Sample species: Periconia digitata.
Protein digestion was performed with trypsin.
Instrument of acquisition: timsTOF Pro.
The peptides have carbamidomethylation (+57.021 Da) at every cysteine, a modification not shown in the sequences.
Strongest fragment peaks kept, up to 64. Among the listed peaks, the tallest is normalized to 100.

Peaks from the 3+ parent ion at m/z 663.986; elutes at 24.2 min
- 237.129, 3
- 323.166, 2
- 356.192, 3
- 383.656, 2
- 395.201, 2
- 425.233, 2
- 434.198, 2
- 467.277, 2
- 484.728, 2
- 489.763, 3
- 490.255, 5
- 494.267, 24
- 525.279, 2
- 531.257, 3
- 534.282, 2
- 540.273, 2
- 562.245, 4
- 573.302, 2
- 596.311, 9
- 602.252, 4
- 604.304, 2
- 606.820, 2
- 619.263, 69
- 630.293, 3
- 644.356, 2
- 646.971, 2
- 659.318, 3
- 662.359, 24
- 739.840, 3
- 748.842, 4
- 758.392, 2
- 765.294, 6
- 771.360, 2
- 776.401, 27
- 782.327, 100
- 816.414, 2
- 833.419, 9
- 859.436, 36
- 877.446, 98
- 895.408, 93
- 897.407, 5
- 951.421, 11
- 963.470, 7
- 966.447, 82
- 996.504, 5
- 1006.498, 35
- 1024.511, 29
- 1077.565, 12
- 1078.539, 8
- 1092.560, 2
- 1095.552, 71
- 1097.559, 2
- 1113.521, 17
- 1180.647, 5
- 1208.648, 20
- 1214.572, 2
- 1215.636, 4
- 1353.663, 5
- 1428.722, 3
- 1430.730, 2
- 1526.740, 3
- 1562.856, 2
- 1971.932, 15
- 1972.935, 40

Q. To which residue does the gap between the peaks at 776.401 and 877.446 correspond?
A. Here the gap is 101.045, a match for threonine (T) with its residue mass of 101.048.

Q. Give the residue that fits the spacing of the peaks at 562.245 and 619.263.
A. The observed gap, 57.018, agrees with the residue mass of glycine (G), 57.021.

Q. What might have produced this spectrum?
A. VHASVPANTFAIYGNGEDK, 99%

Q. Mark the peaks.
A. 782.327 [y7]; 877.446 [b9]; 895.408 [y8]; 966.447 [y9]; 1095.552 [b11]; 619.263 [y6]; 859.436 [b9-H2O]; 1006.498 [b10-H2O]; 1024.511 [b10]; 776.401 [b8]; 494.267 [b5]; 662.359 [b7]; 1208.648 [b12]; 1113.521 [y10]; 596.311 [b12-NH3^2+]; 1078.539 [b11-NH3]; 765.294 [y7-NH3]; 1180.647 [a12]; 748.842 [y14^2+]; 562.245 [y5]; 237.129 [b2]; 1428.722 [b14]; 531.257 [int. PANTF]; 739.840 [y14-H2O^2+]; 758.392 [b8-H2O]; 434.198 [int. ANTF]; 573.302 [b6-H2O]; 1214.572 [y11]; 395.201 [b4]; 644.356 [b7-H2O]

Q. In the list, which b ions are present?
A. b2, b4, b5, b7, b8, b9, b10, b11, b12 and b14.

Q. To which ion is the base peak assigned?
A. The peak at m/z 782.327 belongs to y7, i.e. the last 7 residues (YGNGEDK), charge 1+.